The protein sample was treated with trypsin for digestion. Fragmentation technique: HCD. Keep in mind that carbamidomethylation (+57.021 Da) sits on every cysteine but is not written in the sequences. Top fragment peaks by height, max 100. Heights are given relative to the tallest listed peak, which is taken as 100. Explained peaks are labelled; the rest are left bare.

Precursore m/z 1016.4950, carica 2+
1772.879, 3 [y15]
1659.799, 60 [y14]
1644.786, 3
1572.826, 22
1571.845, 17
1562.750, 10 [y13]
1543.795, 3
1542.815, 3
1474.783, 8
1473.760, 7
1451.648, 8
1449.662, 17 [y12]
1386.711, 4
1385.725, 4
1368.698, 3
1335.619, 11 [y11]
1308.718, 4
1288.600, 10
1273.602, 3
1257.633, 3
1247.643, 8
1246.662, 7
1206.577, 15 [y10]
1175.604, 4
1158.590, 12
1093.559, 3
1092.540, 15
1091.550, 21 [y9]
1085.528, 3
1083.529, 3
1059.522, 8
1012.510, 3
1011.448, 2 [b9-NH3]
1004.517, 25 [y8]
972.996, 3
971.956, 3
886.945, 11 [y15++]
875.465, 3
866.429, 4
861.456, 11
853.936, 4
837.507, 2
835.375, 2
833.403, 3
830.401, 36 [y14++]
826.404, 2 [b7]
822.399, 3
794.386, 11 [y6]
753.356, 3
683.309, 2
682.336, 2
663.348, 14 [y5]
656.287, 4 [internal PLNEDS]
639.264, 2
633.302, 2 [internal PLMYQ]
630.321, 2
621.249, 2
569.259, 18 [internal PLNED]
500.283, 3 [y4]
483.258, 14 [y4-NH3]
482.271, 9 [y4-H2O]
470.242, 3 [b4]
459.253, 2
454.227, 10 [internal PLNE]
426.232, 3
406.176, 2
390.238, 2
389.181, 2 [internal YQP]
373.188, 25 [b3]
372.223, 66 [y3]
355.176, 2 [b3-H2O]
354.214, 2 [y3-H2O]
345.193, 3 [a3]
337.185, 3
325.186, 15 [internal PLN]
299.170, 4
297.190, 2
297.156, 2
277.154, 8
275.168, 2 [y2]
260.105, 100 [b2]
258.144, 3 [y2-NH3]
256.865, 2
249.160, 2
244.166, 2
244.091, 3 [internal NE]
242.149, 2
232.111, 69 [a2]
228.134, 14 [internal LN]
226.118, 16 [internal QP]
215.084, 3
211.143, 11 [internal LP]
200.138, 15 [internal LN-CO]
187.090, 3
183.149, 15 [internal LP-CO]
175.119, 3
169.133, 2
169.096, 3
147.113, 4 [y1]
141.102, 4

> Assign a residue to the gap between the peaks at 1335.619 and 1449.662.
Between the peaks lies a gap of 114.043, matching asparagine (N), for which the residue mass is 114.043.

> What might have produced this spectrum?
CVLPLNEDSPLMYQPQK
Chance of being right: 99%
Not ruled out: none in contention

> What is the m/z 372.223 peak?
The identity of the m/z 372.223 peak is y3: the last 3 residues (PQK), charge 1+.

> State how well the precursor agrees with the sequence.
m/z calculated: 1016.4975. Resulting error: -2.5 ppm.